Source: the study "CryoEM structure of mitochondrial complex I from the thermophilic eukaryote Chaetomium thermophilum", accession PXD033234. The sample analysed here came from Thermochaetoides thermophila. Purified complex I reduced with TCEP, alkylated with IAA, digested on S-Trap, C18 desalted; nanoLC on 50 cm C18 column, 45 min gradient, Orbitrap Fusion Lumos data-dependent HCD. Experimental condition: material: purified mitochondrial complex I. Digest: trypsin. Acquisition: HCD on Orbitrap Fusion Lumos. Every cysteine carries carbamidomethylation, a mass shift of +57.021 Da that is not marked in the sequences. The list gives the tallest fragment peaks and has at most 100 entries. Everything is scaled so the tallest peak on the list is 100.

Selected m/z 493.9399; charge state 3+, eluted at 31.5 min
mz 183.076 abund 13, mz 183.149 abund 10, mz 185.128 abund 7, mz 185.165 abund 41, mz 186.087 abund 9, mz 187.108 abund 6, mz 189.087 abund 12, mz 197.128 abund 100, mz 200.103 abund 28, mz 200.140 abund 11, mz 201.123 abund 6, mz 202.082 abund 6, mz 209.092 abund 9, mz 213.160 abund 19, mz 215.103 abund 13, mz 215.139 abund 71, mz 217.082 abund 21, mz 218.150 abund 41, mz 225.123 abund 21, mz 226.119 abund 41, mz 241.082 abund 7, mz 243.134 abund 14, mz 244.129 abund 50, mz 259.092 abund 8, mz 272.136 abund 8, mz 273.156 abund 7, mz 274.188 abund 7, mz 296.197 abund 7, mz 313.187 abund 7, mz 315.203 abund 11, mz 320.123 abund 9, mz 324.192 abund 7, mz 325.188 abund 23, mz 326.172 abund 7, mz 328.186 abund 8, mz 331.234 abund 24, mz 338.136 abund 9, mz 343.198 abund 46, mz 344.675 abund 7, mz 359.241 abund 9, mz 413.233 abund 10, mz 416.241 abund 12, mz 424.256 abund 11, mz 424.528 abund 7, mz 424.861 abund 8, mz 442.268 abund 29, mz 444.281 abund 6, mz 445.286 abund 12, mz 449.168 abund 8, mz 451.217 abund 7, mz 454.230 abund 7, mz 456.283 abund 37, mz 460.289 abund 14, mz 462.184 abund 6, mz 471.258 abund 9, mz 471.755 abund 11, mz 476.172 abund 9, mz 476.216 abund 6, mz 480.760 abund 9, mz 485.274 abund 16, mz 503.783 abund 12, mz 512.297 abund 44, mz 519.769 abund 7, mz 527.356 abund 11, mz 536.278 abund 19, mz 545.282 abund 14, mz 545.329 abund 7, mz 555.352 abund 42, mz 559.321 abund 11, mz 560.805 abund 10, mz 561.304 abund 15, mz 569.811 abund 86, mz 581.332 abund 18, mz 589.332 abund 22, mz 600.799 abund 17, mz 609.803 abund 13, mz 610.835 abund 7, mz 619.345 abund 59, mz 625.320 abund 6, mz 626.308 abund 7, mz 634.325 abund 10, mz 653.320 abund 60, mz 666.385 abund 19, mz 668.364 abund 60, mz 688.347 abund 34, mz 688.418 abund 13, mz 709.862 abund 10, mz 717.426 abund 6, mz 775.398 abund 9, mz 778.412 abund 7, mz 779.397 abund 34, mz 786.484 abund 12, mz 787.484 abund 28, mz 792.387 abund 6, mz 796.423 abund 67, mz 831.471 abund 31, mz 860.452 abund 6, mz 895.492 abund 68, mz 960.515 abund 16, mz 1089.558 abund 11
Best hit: ELVDKVQSSYLAK
Confidence in the match: firm, 99%
Not ruled out: none
Mods: none | Chemical formula: C66H110N16O22 | Calculated mass: 1478.7981 Da | Precursor error: -0.1 ppm | Bond coverage: 9 of 12 | Source protein: Protein transport protein SEC31 (CTHT_0002660, G0RZE3) | Neutral mass: 1478.798 Da | Residues whose order the peaks leave open: E1-L2, S9-Y10, A12-K13
Peak assignments: 200.140 (y2-H2O), 201.123 (y2-NH3), 215.139 (a2), 218.150 (y2), 225.123 (b2-H2O), 243.134 (b2), 320.123 (internal SSY-H2O), 324.192 (b3-H2O), 326.172 (y6-NH3++), 328.186 (internal LVD), 331.234 (y3), 338.136 (internal SSY), 343.198 (internal VDK), 413.233 (y11+++), 442.268 (internal VDKV), 451.217 (internal SSYL), 456.283 (internal LVDK), 471.258 (internal DKVQ), 503.783 (y9-NH3++), 512.297 (y9++), 560.805 (y10-H2O++), 569.811 (y10++), 581.332 (y5), 610.835 (y11-NH3++), 619.345 (y11++), 666.385 (b6-H2O), 668.364 (y6), 778.412 (y7-H2O), 779.397 (y7-NH3), 796.423 (y7), 895.492 (y8)